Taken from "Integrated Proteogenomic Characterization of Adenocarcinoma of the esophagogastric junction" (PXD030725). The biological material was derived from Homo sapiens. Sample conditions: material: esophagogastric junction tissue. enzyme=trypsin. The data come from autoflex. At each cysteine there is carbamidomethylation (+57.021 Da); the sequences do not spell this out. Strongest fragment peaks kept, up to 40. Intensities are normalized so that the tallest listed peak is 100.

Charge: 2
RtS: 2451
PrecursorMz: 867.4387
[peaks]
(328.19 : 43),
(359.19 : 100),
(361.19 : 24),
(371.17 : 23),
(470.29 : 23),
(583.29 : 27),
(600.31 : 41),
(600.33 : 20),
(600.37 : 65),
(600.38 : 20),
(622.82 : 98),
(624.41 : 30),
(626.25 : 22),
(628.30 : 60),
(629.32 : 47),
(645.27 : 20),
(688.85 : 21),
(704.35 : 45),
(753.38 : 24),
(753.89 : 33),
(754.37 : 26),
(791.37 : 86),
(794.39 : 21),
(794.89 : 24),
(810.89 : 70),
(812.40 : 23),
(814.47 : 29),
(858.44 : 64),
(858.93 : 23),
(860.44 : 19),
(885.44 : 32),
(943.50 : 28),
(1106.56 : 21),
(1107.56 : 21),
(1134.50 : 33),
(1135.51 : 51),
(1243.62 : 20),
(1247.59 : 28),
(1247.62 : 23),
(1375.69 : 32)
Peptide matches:
- IDVYHYEVDIKPDK	0.99
PTMs: none
Molecular formula: C80H120N18O25
Calculated monoisotopic mass: 1732.8672 Da
Mass error: -2.5 ppm
Share of listed intensity explained: 59%
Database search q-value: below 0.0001
Organism: Homo sapiens
Identified fragments: {"b3": 328.19, "y3": 359.19, "a5": 600.31, "y5": 600.37, "b5": 628.30, "y12^2": 753.38, "y12^2+i": 753.89, "b6": 791.37, "b13^2": 794.39, "b13^2+i": 794.89, "y13^2": 810.89, "y7": 814.47, "prec-H2O^2": 858.44, "prec-NH3^2": 858.93, "y8": 943.50, "y9": 1106.56, "y9+i": 1107.56, "b9": 1134.50, "y10": 1243.62, "b10": 1247.59, "b11": 1375.69}